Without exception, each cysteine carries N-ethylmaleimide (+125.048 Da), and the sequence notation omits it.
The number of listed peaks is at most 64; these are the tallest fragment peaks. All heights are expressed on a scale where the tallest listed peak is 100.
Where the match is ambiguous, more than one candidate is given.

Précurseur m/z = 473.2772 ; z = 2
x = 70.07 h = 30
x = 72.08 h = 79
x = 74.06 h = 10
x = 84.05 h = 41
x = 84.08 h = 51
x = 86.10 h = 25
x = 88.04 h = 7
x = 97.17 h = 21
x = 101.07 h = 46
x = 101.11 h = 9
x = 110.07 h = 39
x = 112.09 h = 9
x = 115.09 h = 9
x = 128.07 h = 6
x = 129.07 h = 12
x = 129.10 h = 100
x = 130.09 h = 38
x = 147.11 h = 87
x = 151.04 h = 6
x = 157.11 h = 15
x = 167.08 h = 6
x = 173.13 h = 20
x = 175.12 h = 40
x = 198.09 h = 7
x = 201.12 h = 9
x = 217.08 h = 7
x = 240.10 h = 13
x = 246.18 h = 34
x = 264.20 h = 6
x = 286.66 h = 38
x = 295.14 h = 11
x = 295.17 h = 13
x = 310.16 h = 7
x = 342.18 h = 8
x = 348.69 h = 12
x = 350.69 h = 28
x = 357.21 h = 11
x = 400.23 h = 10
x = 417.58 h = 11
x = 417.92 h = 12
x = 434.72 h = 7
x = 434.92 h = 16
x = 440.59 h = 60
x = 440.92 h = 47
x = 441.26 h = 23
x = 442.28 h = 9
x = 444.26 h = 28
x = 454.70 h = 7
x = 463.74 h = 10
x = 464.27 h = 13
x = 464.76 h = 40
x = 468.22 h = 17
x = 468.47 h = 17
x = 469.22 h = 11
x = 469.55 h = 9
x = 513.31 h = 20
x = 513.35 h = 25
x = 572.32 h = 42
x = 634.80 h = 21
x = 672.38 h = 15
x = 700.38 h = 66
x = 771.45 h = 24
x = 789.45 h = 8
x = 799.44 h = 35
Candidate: RSSLQQVK
How sure: 95%
Modifications: none
Elemental formula: C39H72N14O13
Calculated mass: 944.5403 Da
Error: -0.5 ppm
Protein: Rab3 GTPase-activating protein catalytic subunit (Rab3GAP1, Q9VQ26)
Location: 816-823
Order not shown by the fragments: S2-L4
Fragment annotation:
  72.08 imm V
  84.05 imm Q-NH3
  84.08 imm K-NH3
  86.10 imm L/I
  101.07 imm Q
  101.11 imm K
  112.09 imm R-NH3
  129.10 y1-H2O
  130.09 y1-NH3
  147.11 y1
  173.13 internal-SL-CO
  201.12 internal-SL
  246.18 y2
  286.66 b5²⁺
  342.18 b6-NH3²⁺
  350.69 b6²⁺
  357.21 y3-NH3
  400.23 b7²⁺
  444.26 b4
  464.27 p-H2O²⁺
  464.76 p-NH3²⁺
  572.32 b5
  672.38 a6
  700.38 b6
  771.45 a7
  789.45 y7
  799.44 b7

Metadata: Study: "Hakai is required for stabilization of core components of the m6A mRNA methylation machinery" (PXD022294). The sample is from Drosophila melanogaster. Sample details: strain: S2R+; material: cells; genotype: control knockdown (lacZ dsRNA). Cleaved with trypsin. Fragmentation: HCD; instrument: Q Exactive Plus.